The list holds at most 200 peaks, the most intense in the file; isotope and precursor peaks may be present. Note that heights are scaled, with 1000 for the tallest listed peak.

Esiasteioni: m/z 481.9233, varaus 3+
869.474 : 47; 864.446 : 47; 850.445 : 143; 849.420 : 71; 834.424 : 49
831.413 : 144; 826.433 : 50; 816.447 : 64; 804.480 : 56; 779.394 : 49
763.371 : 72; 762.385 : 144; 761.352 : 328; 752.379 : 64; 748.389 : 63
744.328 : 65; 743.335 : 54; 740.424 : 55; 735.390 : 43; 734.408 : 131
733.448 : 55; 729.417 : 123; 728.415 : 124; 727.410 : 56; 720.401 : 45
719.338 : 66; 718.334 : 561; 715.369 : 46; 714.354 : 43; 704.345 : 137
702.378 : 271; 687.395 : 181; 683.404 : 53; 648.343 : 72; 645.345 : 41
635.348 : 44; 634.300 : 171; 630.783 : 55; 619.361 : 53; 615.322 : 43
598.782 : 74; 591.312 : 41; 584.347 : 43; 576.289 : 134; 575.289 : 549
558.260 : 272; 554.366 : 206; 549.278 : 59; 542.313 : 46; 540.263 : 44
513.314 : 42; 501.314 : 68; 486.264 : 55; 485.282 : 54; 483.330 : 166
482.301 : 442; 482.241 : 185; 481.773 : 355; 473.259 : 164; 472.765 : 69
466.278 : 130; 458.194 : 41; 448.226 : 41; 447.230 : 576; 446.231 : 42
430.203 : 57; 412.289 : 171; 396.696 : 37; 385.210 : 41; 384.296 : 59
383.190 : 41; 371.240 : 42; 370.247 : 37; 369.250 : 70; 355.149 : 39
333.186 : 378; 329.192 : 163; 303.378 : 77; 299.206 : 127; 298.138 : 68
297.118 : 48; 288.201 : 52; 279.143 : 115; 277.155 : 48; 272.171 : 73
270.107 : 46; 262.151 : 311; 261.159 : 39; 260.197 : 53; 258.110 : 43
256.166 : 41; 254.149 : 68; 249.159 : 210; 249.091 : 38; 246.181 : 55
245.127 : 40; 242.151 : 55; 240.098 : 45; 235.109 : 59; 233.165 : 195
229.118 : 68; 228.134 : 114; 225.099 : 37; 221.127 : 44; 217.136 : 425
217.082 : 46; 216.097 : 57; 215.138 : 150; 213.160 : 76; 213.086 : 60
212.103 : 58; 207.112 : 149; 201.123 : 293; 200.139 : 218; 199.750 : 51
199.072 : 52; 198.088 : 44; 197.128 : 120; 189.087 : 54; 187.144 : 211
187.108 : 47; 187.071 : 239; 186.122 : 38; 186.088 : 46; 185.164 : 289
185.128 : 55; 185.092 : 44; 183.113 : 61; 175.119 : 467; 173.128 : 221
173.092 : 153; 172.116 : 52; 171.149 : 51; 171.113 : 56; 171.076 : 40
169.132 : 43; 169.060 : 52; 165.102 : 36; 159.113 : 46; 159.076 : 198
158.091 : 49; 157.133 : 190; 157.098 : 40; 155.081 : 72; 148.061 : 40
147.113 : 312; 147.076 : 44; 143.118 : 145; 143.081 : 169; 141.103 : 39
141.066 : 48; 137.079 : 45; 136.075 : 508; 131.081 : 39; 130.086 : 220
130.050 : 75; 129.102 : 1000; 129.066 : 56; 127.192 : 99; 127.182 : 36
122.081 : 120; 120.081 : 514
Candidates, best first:
  AKVIAAEGEQNASR - 99%
Monoisotopic mass: 1442.7478 Da | Explained intensity: 25% | Cleavages seen: 11 of 13 | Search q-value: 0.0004 | Taxon: Stylophora pistillata | Order not shown by the fragments: A1-K2
Marked peaks: y(1) = 175.119 | y(2) = 262.151 | y(3) = 333.186 | y(4) = 447.230 | y(5) = 575.289 | y(7) = 761.352 | b(2) = 200.139 | b(3) = 299.206 | b(4) = 412.289 | b(6) = 554.366 | b(7) = 683.404 | b(8) = 740.424 | b(9) = 869.474 | y(1)-NH3 = 158.091 | y(2)-NH3 = 245.127 | y(4)-NH3 = 430.203 | y(5)-NH3 = 558.260 | y(5)-H2O 2+ = 279.143 | y(7)-H2O = 743.335 | y(7)-NH3 = 744.328 | b(2)-NH3 = 183.113 | b(3)-H2O 2+ = 141.103 | b(5)-H2O 2+ = 233.165 | a(4) = 384.296 | AEG-H2O internal = 240.098 | IAA internal = 256.166 | AEG internal = 258.110 | IAAE internal = 385.210 | y(5) isotope = 576.289

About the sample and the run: The origin of the sample is Stylophora pistillata. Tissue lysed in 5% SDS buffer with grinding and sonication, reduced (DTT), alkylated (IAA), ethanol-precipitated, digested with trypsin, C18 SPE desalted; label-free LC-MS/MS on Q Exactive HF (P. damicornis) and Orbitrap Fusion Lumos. Sample details: material: whole body tissue; treatment: seawater pCO2 ~480 ppm (control); time: 62 days; medium: seawater at 28 C; method: Q Exactive HF, label-free. Enzymatic digestion was performed using trypsin. Fragmentation by HCD.